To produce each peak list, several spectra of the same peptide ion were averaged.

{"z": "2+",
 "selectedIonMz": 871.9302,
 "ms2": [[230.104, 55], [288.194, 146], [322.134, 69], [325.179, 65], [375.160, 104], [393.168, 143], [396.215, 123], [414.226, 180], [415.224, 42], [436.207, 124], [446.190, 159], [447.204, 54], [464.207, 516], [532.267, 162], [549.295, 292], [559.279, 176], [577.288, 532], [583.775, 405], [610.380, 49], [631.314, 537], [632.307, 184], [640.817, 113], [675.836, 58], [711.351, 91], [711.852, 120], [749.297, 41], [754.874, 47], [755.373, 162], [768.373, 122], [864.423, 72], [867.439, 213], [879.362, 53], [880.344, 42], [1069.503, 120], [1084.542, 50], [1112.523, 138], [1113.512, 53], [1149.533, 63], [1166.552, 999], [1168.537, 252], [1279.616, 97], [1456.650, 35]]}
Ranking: {"AYSAALPSDVHPMDLR": "99%"}
Formula: C76H119N21O24S | Explained intensity: 79% | Stretches of unproven order: A1-Y2, S8-D9, P12-D14, L15-R16
Assignments: 288.194 = y2, 631.314 = y5, 768.373 = y6, 867.439 = y7, 1069.503 = y9, 1166.552 = y10, 583.775 = y10^2+, 1279.616 = y11, 675.836 = y12^2+, 711.351 = y13^2+, 754.874 = y14^2+, 322.134 = b3, 393.168 = b4, 464.207 = b5, 577.288 = b6, 1112.523 = b11, 1149.533 = y10-17, 375.160 = b4-18, 446.190 = b5-18, 559.279 = b6-18, 436.207 = a5, 549.295 = a6, 1084.542 = a11, 632.307 = y5 isotope, 711.852 = y13^2+ isotope, 1113.512 = b11 isotope

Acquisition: Sample origin: Zea mays. Fragmentation = CID.